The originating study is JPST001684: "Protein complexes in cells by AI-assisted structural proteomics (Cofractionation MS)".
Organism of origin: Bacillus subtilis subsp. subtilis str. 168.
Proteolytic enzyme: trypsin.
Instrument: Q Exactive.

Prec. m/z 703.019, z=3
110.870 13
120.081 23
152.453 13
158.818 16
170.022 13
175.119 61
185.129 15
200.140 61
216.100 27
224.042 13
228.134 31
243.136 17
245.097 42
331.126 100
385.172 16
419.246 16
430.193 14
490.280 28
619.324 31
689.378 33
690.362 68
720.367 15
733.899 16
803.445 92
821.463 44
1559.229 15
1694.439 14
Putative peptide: TNDVAGDGTTTATVLAQ(deam)AMIR (prob. 99%)
Mods: deamidation on Q17 | Molecular formula: C86H147N25O34S | Explained intensity: 61% | Cleavages seen: 10 of 20 | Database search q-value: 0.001 | Neutral mass: 2106.035 Da
Explained peaks:
110.870 13 n/a
120.081 23 n/a
152.453 13 n/a
158.818 16 n/a
170.022 13 n/a
175.119 61 y1
185.129 15 internal-LA
200.140 61 n/a
216.100 27 b2
224.042 13 n/a
228.134 31 internal-VAG
243.136 17 n/a
245.097 42 n/a
331.126 100 b3
385.172 16 n/a
419.246 16 y3
430.193 14 b4
490.280 28 y4
619.324 31 y5
689.378 33 y13^2+
690.362 68 y6
720.367 15 n/a
733.899 16 n/a
803.445 92 y7
821.463 44 n/a
1559.229 15 n/a
1694.439 14 n/a